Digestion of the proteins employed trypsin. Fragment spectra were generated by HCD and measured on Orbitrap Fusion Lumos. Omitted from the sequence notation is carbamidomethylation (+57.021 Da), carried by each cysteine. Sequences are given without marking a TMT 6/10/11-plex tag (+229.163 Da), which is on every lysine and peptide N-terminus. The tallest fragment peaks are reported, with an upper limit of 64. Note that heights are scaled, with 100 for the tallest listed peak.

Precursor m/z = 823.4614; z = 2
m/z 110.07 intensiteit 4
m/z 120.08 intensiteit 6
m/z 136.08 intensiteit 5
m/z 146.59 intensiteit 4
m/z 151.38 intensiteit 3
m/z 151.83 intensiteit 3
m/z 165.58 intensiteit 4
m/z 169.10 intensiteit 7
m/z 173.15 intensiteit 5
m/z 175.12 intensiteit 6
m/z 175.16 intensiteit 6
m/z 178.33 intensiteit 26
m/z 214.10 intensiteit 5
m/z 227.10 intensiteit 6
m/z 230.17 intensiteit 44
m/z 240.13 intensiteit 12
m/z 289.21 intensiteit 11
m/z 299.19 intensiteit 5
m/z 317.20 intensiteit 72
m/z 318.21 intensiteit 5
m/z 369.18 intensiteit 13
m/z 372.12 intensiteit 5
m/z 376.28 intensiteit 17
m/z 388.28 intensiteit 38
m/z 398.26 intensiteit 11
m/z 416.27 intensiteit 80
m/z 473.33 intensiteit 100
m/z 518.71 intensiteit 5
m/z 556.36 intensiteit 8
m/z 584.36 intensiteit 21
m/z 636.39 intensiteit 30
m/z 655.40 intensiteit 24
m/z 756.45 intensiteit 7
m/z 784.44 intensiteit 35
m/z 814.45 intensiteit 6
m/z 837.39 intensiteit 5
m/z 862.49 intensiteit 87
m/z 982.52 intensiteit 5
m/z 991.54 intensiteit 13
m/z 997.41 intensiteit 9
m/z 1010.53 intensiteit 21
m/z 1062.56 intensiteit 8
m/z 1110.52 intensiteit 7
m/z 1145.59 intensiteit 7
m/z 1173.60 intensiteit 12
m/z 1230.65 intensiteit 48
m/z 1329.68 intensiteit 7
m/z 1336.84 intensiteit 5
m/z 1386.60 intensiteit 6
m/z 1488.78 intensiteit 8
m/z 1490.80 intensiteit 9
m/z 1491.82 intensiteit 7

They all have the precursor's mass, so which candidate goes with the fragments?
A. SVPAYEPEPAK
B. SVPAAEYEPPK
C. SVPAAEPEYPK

C.

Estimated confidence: 99%
Peak identities: 136.08 (Y immonium), 169.10 (internal PA), 227.10 (internal EP), 230.17 (whole tag), 240.13 (internal PAA), 289.21 (a1), 317.20 (b1), 369.18 (internal PAAE), 376.28 (y1), 388.28 (a2), 398.26 (b2-H2O), 416.27 (b2), 473.33 (y2), 556.36 (a4), 584.36 (b4), 636.39 (y3), 655.40 (b5), 784.44 (b6), 862.49 (y5), 991.54 (y6), 1010.53 (b8), 1062.56 (y7), 1173.60 (b9), 1230.65 (y9)